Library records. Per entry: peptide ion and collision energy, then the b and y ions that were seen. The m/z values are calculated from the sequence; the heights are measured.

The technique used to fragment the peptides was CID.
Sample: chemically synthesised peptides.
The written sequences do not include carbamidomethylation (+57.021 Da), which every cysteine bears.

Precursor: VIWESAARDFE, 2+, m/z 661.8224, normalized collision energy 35
213.160 100 b2
295.129 150 y2
319.151 10 y5++
354.669 40 y6++
398.185 20 y7++
399.239 110 b3
410.156 160 y3
457.248 50 b8++
462.707 30 y8++
514.762 220 b9++
528.282 300 b4
555.746 999 y9++
566.257 470 y4
588.296 679 b10++
612.288 300 y10++
615.314 220 b5
637.294 509 y5
686.351 220 b6
708.331 320 y6
757.388 270 b7
795.363 629 y7
913.489 719 b8
924.406 300 y8
1028.516 609 b9
1110.485 699 y9
1175.584 480 b10

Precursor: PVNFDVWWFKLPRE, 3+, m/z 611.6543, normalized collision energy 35
197.128 20 b2
311.171 20 b3
401.214 50 y3
488.274 20 y7++
514.298 80 y4
573.267 30 b5
581.314 20 y8++
630.848 110 y9++
642.393 50 y5
672.335 10 b6
688.362 70 y10++
761.896 130 y11++
789.462 50 y6
818.917 999 y12++
843.451 10 b13++
858.414 20 b7
868.451 150 y13++
975.541 30 y7

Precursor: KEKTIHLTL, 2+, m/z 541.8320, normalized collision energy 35
233.150 150 y2
258.145 20 b2
346.234 30 y3
369.219 50 b6++
386.240 50 b3
413.263 40 y7++
425.761 450 b7++
476.285 999 b8++
477.785 60 y8++
483.293 150 y4
596.377 20 y5
600.372 100 b5
697.424 50 y6
737.430 190 b6
825.519 110 y7
850.515 250 b7
951.562 20 b8
954.562 200 y8